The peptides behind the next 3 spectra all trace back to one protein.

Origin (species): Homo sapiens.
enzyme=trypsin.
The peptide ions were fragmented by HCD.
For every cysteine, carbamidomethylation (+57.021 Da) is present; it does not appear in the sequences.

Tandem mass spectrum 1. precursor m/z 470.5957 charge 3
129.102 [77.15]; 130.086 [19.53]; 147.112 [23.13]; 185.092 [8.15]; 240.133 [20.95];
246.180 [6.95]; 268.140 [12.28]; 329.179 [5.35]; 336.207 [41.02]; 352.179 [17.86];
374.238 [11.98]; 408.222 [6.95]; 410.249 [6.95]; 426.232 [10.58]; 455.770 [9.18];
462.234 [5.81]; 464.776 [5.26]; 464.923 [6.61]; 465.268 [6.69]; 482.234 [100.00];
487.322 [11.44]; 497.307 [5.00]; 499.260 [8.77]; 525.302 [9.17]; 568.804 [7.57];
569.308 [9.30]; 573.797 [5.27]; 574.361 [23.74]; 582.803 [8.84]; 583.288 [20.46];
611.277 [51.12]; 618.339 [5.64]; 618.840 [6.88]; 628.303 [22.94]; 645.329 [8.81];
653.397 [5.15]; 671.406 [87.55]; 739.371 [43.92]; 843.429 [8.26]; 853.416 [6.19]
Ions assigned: 129.102 y1-H2O, 130.086 y1-NH3, 147.112 y1, 185.092 PS internal, 246.180 y2, 268.140 b2, 329.179 SLGA internal, 336.207 y7²⁺, 374.238 y4, 426.232 PSLGA internal, 455.770 y9-H2O²⁺, 462.234 b8²⁺, 464.776 y9²⁺, 464.923 p-NH3³⁺, 482.234 b4, 487.322 y5, 525.302 PSLGAV internal, 573.797 b11-H2O²⁺, 582.803 b11²⁺, 611.277 b5, 653.397 y7-H2O, 671.406 y7, 739.371 b6
Suggested sequence: [Gln->pyro-Glu]-QRVDEKPSLGAVK
ID confidence: 99%

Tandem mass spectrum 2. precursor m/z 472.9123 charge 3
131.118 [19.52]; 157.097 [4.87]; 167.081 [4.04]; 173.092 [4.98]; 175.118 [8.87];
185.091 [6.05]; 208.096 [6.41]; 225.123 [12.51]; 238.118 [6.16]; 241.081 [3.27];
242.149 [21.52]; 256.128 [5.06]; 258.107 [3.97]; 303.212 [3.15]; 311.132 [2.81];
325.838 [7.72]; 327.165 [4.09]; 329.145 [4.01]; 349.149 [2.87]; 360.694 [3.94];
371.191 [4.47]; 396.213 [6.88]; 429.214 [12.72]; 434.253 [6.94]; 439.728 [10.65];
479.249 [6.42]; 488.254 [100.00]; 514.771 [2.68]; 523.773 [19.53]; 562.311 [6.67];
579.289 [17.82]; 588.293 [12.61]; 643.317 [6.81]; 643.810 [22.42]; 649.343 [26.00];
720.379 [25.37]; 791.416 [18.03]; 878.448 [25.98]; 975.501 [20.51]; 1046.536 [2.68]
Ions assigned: 157.097 PS-CO internal, 167.081 PS-H2O internal, 175.118 y1, 185.091 PS internal, 225.123 b2-NH3, 238.118 APS-H2O internal, 242.149 b2, 256.128 APS internal, 258.107 QE internal, 303.212 y2, 311.132 QEA-H2O internal, 327.165 APSA internal, 329.145 QEA internal, 360.694 y6²⁺, 371.191 b3, 396.213 y7²⁺, 434.253 y3, 439.728 y8²⁺, 479.249 y9-H2O²⁺, 488.254 y9²⁺, 514.771 y10-H2O²⁺, 523.773 y10²⁺, 562.311 y4, 579.289 y11-H2O²⁺, 588.293 y11²⁺, 643.317 y12-H2O²⁺, 643.810 y12-NH3²⁺, 649.343 y5, 720.379 y6, 791.416 y7, 878.448 y8, 975.501 y9, 1046.536 y10
Suggested sequence: LQEAPSAASQMKR
ID confidence: 99%

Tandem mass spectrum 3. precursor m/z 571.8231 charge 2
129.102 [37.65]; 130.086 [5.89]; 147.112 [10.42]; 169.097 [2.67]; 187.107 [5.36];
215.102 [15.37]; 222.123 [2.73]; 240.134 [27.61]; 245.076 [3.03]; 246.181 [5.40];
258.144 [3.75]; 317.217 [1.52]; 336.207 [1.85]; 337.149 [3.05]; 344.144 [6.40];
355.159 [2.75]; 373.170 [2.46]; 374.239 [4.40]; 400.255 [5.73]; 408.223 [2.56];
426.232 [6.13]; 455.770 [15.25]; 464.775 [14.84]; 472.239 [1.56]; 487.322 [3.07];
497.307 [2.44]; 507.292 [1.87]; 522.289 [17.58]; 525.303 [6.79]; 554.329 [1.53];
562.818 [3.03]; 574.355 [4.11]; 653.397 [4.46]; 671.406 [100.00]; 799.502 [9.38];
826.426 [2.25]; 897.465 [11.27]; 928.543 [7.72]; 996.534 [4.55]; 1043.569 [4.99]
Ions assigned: 129.102 y1-H2O, 130.086 y1-NH3, 147.112 y1, 187.107 a2, 215.102 b2, 240.134 EK-H2O internal, 245.076 DE internal, 246.181 y2, 258.144 EK internal, 317.217 y3, 336.207 y7²⁺, 344.144 b3, 355.159 DEK-H2O internal, 373.170 DEK internal, 374.239 y4, 400.255 y8²⁺, 426.232 PSLGA internal, 455.770 y9-H2O²⁺, 464.775 y9²⁺, 472.239 b4, 487.322 y5, 522.289 y10²⁺, 525.303 PSLGAV internal, 562.818 p-H2O²⁺, 574.355 y6, 653.397 y7-H2O, 671.406 y7, 799.502 y8, 826.426 b8, 897.465 b9, 928.543 y9, 996.534 b10, 1043.569 y10
Suggested sequence: VDEKPSLGAVK
ID confidence: 99%

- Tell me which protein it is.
  Protein PRRC2B (PRRC2B, Q5JSZ5).